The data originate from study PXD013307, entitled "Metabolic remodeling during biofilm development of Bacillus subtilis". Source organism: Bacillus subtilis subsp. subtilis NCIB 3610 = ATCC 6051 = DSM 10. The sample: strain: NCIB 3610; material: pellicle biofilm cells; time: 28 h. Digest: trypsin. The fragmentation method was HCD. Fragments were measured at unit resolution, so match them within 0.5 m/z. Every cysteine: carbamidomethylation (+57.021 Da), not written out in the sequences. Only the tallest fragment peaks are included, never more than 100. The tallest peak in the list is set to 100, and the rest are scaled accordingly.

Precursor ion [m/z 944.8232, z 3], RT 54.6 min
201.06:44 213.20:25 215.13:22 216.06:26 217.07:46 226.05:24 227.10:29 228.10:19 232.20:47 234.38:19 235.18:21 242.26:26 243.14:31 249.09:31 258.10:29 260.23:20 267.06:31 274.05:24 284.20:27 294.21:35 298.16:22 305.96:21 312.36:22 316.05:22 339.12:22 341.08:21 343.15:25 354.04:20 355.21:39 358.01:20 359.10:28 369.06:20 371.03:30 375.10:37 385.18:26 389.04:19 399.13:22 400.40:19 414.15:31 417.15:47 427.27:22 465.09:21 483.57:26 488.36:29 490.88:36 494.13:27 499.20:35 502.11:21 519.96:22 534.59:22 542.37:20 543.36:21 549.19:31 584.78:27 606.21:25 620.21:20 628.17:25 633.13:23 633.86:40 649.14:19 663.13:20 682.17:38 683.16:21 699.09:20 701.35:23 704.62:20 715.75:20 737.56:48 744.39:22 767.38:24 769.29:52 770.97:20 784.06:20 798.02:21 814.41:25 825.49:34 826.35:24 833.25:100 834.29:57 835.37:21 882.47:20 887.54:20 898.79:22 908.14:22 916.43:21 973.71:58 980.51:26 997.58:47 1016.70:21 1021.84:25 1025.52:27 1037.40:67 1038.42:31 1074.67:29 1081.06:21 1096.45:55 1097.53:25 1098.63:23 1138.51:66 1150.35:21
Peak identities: [(232.20, "y(2)"), (242.26, "b(2) or b(4)^2"), (355.21, "b(3)"), (417.15, "y(7)^2"), (490.88, "y(8)^2"), (494.13, "y(4)"), (499.20, "b(9)^2"), (633.86, "b(12)^2"), (784.06, "y(14)^2"), (833.25, "y(7)"), (834.29, "y(7) iso1"), (882.47, "b(8)"), (980.51, "y(8) or b(9)-NH3"), (997.58, "b(9)"), (1025.52, "y(19)^2"), (1037.40, "y(9)"), (1038.42, "y(9) iso1"), (1096.45, "b(10)"), (1097.53, "b(10) iso1"), (1138.51, "y(10)")]
Interpretation: KLLQENGVDVIGISEVTGFPEIM(+15.99)DGR, secure, 99%
Modifications: oxidation on M23; Elemental formula: C123H202N32O42S; Calculated mass: 2831.4375 Da; Bonds covered: 12 of 25; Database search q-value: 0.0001; Protein: Bifunctional purine biosynthesis protein PurH (purH, P12048); Protein's organism: Bacillus subtilis; Order not shown by the fragments: K1-L3, Q4-G7, I11-G12, I13-V16, P20-I22, M23-D24, G25-R26